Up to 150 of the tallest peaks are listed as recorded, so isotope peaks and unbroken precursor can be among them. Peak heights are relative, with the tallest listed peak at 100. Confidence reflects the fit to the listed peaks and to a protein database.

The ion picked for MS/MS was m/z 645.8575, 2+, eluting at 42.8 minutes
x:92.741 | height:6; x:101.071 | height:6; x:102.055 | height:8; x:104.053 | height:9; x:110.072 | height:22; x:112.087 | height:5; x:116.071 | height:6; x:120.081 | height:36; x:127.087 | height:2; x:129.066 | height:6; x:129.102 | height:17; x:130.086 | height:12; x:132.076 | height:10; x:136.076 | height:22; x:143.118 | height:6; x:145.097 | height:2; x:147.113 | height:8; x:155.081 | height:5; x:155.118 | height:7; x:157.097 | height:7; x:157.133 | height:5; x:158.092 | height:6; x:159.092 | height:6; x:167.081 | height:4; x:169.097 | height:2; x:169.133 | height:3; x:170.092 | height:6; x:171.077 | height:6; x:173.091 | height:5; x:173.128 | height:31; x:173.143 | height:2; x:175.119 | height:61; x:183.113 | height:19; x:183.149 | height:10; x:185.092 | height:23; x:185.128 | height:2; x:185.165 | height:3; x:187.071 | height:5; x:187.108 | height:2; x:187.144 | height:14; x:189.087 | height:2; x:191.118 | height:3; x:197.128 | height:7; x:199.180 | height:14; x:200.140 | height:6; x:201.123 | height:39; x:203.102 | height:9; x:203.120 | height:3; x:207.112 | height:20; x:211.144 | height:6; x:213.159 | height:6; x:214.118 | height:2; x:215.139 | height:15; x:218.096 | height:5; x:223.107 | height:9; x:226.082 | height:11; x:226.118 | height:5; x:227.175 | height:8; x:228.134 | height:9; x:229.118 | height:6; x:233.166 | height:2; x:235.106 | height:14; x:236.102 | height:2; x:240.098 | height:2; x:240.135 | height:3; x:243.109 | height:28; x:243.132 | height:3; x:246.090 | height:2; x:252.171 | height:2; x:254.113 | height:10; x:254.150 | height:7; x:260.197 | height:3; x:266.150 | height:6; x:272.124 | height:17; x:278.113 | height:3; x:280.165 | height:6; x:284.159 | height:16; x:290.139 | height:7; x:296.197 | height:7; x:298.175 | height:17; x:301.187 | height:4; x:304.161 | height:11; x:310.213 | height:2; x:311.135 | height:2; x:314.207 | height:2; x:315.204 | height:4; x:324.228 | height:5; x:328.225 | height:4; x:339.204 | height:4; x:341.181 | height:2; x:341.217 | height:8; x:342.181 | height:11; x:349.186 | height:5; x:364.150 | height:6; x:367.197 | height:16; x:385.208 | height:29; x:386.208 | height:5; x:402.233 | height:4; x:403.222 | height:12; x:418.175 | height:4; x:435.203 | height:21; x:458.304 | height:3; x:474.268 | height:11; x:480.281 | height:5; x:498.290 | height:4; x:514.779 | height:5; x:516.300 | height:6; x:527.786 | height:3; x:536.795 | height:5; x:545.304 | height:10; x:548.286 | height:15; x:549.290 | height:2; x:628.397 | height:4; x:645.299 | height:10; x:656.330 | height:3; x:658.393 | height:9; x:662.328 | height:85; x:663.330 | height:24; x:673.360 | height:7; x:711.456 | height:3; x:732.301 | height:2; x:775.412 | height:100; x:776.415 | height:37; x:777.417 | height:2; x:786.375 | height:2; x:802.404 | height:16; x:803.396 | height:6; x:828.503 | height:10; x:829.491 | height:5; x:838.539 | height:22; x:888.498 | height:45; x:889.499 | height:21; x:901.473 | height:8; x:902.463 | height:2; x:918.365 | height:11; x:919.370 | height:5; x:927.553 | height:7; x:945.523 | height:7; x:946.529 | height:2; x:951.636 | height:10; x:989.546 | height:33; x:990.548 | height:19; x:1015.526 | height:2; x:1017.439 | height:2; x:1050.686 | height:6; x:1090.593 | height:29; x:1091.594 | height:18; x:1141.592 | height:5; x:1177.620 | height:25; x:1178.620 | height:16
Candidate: ISTTLINLMER (50%); ISTTIINLMER (50%)
Leucine and isoleucine cannot be told apart here.
Measured neutral mass: 1289.700 Da
Peak assignments (best match): imm(E) (102.055), imm(M) (104.053), imm(R-17) (112.087), y_1-17 (158.092), internal ST-18 (171.077), a_2 (173.128), y_1 (175.119), b_2-18 (183.113), internal TT-18 (185.092), internal TL-28 (187.144), internal ST (189.087), internal TL-18 (197.128), internal LI-28 (199.180), internal IN-28 (200.140), b_2 (201.123), internal TT (203.102), internal TL (215.139), internal LI (227.175), internal IN (228.134), b_3-18 (284.159), y_2 (304.161), internal TLI-18 (310.213), internal TLI (328.225), internal LIN (341.217), b_4-18 (385.208), b_4-18 iso1 (386.208), b_4 (403.222), y_3-17 (418.175), y_3 (435.203), b_5-18 (498.290), b_5 (516.300), y_9-18(2+) (536.795), y_4 (548.286), y_4 iso1 (549.290), y_5 (662.328), y_5 iso1 (663.330), y_6 (775.412), y_6 iso1 (776.415), y_6 iso2 (777.417), y_7 (888.498), y_7 iso1 (889.499), y_8 (989.546), y_8 iso1 (990.548), y_9 (1090.593), y_9 iso1 (1091.594), y_10 (1177.620), y_10 iso1 (1178.620)

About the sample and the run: The sample material stems from Salmonella enterica subsp. enterica serovar Cerro. Sample conditions: strain: Cerro 87; material: cell lysate pull-down; medium: LB; treatment: PT-modified DNA probe B12 pull-down. The sample was digested using trypsin. Spectra were acquired on Q Exactive.